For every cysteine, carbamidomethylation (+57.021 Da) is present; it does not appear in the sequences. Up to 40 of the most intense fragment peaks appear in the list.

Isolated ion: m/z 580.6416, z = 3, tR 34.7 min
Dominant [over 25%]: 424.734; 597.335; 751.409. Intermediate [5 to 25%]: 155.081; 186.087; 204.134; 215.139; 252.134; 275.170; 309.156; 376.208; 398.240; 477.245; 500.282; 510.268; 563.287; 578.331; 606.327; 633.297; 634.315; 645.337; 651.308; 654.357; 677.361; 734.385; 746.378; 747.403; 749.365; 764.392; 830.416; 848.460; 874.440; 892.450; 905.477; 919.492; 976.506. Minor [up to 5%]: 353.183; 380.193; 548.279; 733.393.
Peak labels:
204.134  y2 +GK
275.170  y3 +A
500.282  y6 +PGA
597.335  y7 +P
654.357  y8 +G
751.409  y9 +P
376.208  y9++
848.460  y10 +P
424.734  y10++
905.477  y11 +G
353.183  b4
651.308  b8
764.392  b9 +I
892.450  b11 +AG
734.385  y9-NH3
633.297  b8-H2O
746.378  b9-H2O
874.440  b11-H2O
155.081  int(GP)
252.134  int(GPP)
309.156  int(GPPG)
477.245  int(PGPPGA)
Candidates:
1. TGPPGPSGIAGPPGPPGAAGK (0.99)
Modified residues: none | Elemental formula: C77H122N22O24 | Theoretical neutral mass: 1738.9002 Da | Bonds covered: 11 of 20 | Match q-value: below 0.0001

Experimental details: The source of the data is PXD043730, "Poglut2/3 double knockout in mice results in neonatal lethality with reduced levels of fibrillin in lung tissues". The specimen is from Mus musculus. Proteolytic enzyme: trypsin. Fragmentation by HCD; spectra measured on Q Exactive.